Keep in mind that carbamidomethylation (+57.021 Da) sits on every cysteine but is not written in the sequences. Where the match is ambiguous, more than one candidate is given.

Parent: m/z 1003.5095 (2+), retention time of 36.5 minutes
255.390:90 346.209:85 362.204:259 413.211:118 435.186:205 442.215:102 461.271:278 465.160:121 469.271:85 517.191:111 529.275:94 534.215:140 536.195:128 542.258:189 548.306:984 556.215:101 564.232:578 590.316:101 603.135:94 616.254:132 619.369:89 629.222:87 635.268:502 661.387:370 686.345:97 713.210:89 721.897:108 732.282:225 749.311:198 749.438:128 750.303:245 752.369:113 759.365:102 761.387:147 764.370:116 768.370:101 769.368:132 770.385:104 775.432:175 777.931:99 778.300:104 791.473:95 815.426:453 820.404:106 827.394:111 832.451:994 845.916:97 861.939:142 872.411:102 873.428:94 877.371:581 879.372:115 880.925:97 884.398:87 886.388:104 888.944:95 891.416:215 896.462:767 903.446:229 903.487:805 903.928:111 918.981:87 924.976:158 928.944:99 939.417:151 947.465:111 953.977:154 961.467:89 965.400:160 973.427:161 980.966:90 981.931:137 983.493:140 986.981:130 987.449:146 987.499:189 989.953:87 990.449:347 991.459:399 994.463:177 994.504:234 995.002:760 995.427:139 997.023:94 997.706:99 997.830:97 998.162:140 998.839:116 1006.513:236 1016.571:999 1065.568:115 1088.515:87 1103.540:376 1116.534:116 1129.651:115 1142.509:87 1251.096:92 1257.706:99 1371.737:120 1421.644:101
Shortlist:
1. VDYGEANQILAGNISVNTK | near certain, 99%
Monoisotopic mass: 2005.0116 Da; Intensity explained: 57%; Backbone bonds with an ion: 15 of 18; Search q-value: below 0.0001; Observed mass: 2005.004 Da; Order taken from the database: Y3-G4, N17-K19
Interpreted peaks: 1016.571 -> y10, 832.451 -> y8, 548.306 -> y5, 903.487 -> y9, 896.462 -> y17++, 995.002 -> precursor-NH3++, 877.371 -> b8, 564.232 -> b5, 635.268 -> b6, 815.426 -> y8-NH3, 991.459 -> b9 isotope, 1103.540 -> b10, 661.387 -> y6, 990.449 -> b9, 461.271 -> y4, 362.204 -> y3, 994.504 -> precursor-H2O++, 732.282 -> b7-NH3, 435.186 -> b4, 749.311 -> b7, 775.432 -> y7, 973.427 -> b9-NH3, 953.977 -> y18++, 465.160 -> int(DYGE), 1371.737 -> y13, 1129.651 -> y11, 721.897 -> y14++, 1257.706 -> y12

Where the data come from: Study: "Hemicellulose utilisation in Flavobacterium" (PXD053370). The sample is from Flavobacterium sp. F52. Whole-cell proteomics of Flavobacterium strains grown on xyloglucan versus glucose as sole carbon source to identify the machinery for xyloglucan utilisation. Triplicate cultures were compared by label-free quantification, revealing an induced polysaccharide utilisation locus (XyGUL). Sample details: material: whole cells; medium: minimal A medium with glucose. The protease used was trypsin. The peptides were measured on Orbitrap Fusion.